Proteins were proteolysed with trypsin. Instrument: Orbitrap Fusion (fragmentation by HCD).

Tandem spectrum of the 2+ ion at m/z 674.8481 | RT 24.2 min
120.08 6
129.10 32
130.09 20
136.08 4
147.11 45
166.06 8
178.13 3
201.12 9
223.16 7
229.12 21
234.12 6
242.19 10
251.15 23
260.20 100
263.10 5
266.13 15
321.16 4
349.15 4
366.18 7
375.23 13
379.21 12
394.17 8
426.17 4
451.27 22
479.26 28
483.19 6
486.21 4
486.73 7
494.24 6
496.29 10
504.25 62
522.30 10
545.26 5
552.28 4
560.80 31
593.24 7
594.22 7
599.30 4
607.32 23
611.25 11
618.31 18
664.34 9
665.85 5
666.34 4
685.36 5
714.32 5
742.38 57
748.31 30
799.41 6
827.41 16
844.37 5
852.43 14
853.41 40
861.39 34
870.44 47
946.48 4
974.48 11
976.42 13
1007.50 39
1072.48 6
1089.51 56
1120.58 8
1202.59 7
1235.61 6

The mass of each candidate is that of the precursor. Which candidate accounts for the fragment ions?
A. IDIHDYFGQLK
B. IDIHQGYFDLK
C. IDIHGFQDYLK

Candidate B: IDIHQGYFDLK. Compare the matched b and y ions: 14 for A, 22 for B and 15 for C.

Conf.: 99%
Ion assignments: 260.20 (y2); 504.25 (y8^2); 742.38 (y6); 1089.51 (b9); 870.44 (y7); 147.11 (y1); 853.41 (y7-NH3); 1007.50 (y8); 129.10 (y1-H2O); 560.80 (y9^2); 479.26 (b4); 607.32 (b5); 251.15 (internal IH); 451.27 (a4); 229.12 (b2); 130.09 (y1-NH3); 618.31 (y10^2); 827.41 (b7); 266.13 (internal HQ); 852.43 (y7-H2O); 375.23 (y3); 379.21 (internal IHQ); 974.48 (b8); 522.30 (y4); 242.19 (y2-H2O); 201.12 (a2); 664.34 (b6); 1120.58 (y9); 366.18 (internal DIH); 223.16 (internal IH-CO); 1202.59 (b10); 494.24 (internal DIHQ); 799.41 (a7); 1072.48 (b9-NH3); 1235.61 (y10); 120.08 (imm(F)); 483.19 (internal GYFD); 665.85 (prec-H2O^2); 263.10 (internal FD); 685.36 (y5); 545.26 (b9^2); 552.28 (y9-NH3^2); 486.21 (internal HQGY); 349.15 (internal QGY); 946.48 (a8); 666.34 (prec-NH3^2); 426.17 (internal YFD); 136.08 (imm(Y))